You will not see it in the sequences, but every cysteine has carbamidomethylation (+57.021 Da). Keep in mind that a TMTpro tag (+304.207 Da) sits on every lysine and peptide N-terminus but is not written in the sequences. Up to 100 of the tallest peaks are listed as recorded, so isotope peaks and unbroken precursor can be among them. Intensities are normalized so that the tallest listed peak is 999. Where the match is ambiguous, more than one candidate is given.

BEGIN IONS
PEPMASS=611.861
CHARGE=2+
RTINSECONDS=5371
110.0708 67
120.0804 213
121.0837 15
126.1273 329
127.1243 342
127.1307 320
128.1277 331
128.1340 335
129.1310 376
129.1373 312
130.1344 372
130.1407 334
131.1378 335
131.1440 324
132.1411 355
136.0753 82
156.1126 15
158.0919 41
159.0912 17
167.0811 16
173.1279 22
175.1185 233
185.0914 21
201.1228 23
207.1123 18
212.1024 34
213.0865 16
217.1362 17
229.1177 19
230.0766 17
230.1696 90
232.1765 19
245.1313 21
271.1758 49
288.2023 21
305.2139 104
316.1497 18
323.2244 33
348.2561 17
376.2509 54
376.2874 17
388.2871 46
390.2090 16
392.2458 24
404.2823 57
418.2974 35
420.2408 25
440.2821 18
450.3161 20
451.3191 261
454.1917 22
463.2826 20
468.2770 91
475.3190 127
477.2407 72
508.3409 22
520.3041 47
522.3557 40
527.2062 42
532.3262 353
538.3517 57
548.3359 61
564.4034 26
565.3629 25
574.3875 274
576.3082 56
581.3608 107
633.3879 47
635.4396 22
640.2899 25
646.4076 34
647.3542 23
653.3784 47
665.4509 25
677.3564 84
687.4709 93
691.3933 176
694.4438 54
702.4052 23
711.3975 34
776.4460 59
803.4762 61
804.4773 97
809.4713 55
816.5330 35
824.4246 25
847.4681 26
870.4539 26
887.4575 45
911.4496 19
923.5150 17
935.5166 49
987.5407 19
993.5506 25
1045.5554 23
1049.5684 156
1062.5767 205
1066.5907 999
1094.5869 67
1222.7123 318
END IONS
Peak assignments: y1 +R at 175.1185, y2 +I at 288.2023, y4 +LM at 532.3262, y5 +D at 647.3542, y7 +SL at 847.4681, b1 +A at 376.2509, b2 +S at 463.2826, b4 +LD at 691.3933, b5 +L at 804.4773, b6 +M at 935.5166, y1-NH3 at 158.0919, y2-NH3 at 271.1758, a1 at 348.2561, p at 1222.7123, tag ion at 305.2139, reporter at 126.1273, reporter at 127.1243, reporter at 127.1307, reporter at 128.1277, reporter at 128.1340, reporter at 129.1310, reporter at 129.1373, reporter at 130.1344, reporter at 130.1407, reporter at 131.1378, reporter at 131.1440, reporter at 132.1411
Putative peptide: ASLDLMIR
Confidence in the match: 99%
Close rivals: none in contention
Theoretical neutral mass: 1221.7076 Da
Explained intensity: 55%
Bonds covered: 7 of 7
From protein: Wings apart-like protein homolog (Wapl, Q65Z40)
Residues: 748-755

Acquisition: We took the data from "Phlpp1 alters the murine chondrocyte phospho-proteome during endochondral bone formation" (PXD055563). In terms of species, the sample is from Mus musculus. Conditions of this sample: material: chondrocytes; extract: total protein (unenriched); fraction: 10. Peptides were generated by digestion with trypsin. For these measurements the instrument was Orbitrap Fusion Lumos.